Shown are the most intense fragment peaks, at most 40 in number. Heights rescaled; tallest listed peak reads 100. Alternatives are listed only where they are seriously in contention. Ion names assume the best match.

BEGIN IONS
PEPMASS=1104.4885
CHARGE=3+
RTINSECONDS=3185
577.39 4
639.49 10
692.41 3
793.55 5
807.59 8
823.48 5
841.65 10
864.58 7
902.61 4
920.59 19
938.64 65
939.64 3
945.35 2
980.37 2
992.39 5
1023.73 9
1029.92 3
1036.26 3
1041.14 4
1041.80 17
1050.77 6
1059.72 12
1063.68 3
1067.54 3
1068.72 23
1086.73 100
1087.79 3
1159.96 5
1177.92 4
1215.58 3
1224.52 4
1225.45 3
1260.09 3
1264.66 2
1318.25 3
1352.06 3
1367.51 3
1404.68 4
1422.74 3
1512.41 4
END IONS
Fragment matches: no ion series assigned
Top hit: no reliable match
Measured neutral mass: 3310.444 Da

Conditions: The sample originates from Staphylococcus aureus subsp. aureus str. Newman. The proteins had been digested by trypsin. Fragmentation mode: CID. Fragments were measured at unit resolution, so match them within 0.5 m/z.